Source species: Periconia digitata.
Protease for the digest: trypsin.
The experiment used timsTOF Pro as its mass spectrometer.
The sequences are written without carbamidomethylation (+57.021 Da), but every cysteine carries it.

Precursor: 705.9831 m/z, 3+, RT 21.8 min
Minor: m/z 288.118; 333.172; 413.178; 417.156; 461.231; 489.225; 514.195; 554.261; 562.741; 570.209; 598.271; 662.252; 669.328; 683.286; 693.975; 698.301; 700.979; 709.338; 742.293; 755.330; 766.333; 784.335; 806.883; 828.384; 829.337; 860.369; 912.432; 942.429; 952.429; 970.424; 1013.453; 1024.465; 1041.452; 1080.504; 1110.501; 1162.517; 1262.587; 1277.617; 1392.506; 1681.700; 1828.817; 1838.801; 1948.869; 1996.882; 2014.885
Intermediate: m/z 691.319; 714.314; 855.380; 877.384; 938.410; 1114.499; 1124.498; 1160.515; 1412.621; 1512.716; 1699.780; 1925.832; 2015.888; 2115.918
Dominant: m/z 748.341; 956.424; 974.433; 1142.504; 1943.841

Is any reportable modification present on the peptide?
No.

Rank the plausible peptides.
TADESTHLTWPEGTEGAADK (confidence 0.99)

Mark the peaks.
b3 288.118
y3 333.172
WPE internal 413.178
b4 417.156
y5 461.231
y7 691.319
b7 742.293
y8 748.341
y15 2+ 806.883
b8 855.380
y9 877.384
b9-H2O 938.410
b9 956.424
y10 974.433
b10-H2O 1124.498
b10 1142.504
y11 1160.515
y16 1699.780
y17 1828.817
y18-H2O 1925.832
y18 1943.841
y19-H2O 1996.882
y19 2014.885
parent 2115.918

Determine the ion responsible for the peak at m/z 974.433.
The signal at m/z 974.433 is annotated y10: the last 10 residues (PEGTEGAADK), charge 1+.

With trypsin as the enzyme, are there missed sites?
Zero missed sites.

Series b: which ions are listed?
b3, b4, b7, b8, b9 and b10.

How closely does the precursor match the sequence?
Since the calculated m/z is 705.9870, the error works out to -5.6 ppm.